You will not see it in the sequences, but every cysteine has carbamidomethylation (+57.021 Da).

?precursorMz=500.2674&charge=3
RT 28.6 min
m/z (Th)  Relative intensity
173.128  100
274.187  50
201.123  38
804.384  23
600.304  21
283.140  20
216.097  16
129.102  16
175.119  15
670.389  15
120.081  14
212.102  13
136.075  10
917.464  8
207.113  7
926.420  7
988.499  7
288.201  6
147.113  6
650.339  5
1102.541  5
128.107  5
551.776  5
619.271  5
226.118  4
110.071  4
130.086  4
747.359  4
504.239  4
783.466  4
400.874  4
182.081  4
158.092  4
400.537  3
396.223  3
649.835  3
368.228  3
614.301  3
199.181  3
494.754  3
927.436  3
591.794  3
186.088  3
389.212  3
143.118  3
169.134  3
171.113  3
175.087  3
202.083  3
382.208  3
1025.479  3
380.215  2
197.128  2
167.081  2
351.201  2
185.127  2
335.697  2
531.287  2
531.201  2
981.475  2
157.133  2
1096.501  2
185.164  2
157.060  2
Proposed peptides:
* SIVPNALGKDDDVR 0.99
Modified residues: none
Elemental formula: C63H107N19O23
Precursor error: +1.1 ppm
Share of listed intensity explained: 68%
Termini: one end was not made by the enzyme
Stretches of unproven order: S1-I2
Fragment ions: 173.13 [a2] | 274.19 [y2] | 201.12 [b2] | 804.38 [y7] | 600.30 [y11 2+] | 283.14 [internal PNA] | 175.12 [y1] | 212.10 [internal PN] | 917.46 [y8] | 988.50 [y9] | 1102.54 [y10] | 551.78 [y10 2+] | 619.27 [y5] | 747.36 [y6] | 504.24 [y4] | 400.87 [y11 3+ isotope] | 158.09 [y1-NH3] | 400.54 [y11 3+] | 396.22 [internal PNAL] | 649.84 [y12 2+] | 494.75 [y9 2+] | 591.79 [y11-NH3 2+] | 186.09 [internal NA] | 389.21 [y3] | 143.12 [internal LG-CO] | 169.13 [internal VP-CO] | 171.11 [internal LG] | 382.21 [internal VPNA] | 197.13 [internal VP] | 185.13 [internal AL] | 157.13 [internal AL-CO]

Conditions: The peptides result from digestion with trypsin. Fragment spectra were generated by HCD and measured on Q Exactive.